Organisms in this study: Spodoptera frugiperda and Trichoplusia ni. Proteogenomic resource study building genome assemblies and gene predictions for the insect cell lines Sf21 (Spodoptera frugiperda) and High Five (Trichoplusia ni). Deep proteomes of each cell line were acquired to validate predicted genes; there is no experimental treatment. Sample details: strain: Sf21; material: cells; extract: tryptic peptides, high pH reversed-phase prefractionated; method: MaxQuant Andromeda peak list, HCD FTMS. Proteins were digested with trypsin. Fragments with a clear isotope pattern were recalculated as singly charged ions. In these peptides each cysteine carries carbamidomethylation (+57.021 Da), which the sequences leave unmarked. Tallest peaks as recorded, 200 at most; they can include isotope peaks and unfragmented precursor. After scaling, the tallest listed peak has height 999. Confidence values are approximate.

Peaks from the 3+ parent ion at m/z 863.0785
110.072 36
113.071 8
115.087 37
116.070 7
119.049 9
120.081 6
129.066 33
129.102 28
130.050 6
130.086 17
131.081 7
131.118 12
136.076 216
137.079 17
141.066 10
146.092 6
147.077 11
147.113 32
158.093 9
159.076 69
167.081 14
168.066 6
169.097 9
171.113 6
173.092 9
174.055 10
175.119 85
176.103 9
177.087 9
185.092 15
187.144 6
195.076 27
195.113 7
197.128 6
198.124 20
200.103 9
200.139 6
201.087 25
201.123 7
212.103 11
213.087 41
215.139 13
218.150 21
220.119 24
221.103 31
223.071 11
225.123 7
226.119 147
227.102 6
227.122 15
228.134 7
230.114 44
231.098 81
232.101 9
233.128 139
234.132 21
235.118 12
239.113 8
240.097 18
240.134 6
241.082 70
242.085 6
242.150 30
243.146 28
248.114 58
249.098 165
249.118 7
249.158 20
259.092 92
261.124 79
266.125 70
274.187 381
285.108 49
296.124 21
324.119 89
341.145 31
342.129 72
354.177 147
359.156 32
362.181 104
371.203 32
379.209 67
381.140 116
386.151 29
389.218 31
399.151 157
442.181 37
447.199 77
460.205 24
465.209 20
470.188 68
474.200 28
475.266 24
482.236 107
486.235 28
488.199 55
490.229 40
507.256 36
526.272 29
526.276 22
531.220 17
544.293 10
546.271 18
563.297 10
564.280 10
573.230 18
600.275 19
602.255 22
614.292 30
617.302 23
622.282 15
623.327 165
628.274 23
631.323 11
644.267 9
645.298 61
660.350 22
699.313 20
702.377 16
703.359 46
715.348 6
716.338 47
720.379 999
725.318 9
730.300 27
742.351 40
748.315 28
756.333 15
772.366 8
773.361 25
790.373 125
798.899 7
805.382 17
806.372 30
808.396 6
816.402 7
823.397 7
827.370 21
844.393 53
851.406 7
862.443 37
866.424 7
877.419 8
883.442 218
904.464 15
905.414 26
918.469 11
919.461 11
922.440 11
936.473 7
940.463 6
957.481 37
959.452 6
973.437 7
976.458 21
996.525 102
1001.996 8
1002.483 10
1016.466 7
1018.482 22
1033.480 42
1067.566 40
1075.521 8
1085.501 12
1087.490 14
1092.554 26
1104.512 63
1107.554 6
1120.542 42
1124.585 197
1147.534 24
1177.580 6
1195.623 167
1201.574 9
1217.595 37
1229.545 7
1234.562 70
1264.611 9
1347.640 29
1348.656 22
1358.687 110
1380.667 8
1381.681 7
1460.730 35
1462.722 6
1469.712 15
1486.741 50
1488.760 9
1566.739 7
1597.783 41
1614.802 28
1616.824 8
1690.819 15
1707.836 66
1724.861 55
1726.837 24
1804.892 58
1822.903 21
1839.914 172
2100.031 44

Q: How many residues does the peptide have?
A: Residue count: 23.

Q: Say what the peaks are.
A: y1 +R 175.119, y2 +V 274.187, y3 +D 389.218, y3^2 195.113, y4 +H 526.272, y5 +P 623.327, y6 +P 720.379, y7 +Y 883.442, y8 +L 996.525, y9 +A 1067.566, y10 +G 1124.585, y11 +A 1195.623, y12 +Y 1358.687, y13 +Q 1486.741, y14 +Q 1614.802, y16 +PQ 1839.914, y17^2 +Y 1001.996, y18 +P 2100.031, b2 +EE 259.092, b5 +TGA 488.199, b7 +PY 748.315, b11 1229.545, y1-NH3 158.093, y3-H2O 371.203, y6-NH3 703.359, y7-NH3 866.424, y10-NH3 1107.554, y13-NH3 1469.712, y14-NH3 1597.783, y14-H2O^2 798.899, y15-H2O 1724.861, y16-NH3 1822.903, b2-H2O 241.082, b3-H2O 342.129, b4-H2O 399.151, b5-H2O 470.188, b7-H2O 730.300, a2 231.098, a5 460.205, internal GA 129.066, internal TG-CO 131.081, internal TG-H2O 141.066, internal TG 159.076, internal AP 169.097, internal PQ-CO 198.124, internal AGA 200.103, internal TGA-H2O 212.103, internal PQ 226.119, internal TGA 230.114, internal PY-CO 233.128, internal PH 235.118, internal GAL 242.150, internal PY 261.124, internal PQQ 354.177, internal ETGA 359.156, internal PPHD 447.199, internal PQQQ 482.236, internal PYPQ 486.235, internal PPHDV 546.271, internal PYPQQ 614.292, internal PQQQY 645.298, internal PQQQYA 716.338, internal PYPQQQ 742.351, immonium H 110.072, immonium Y 136.076, immonium Y M+1 137.079, internal PQ M+1 227.122, a2 M+1 232.101, internal PY-CO M+1 234.132, b2-H2O M+1 242.085

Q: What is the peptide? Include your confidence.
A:
  EETGAPYPQQQYAGALYPPHDVR (99%)

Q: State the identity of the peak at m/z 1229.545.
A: At m/z 1229.545: b11, corresponding to the first 11 residues (EETGAPYPQQQ), charge 1+.

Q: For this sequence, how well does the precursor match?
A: Error -0.1 ppm vs. calculated m/z 863.0786.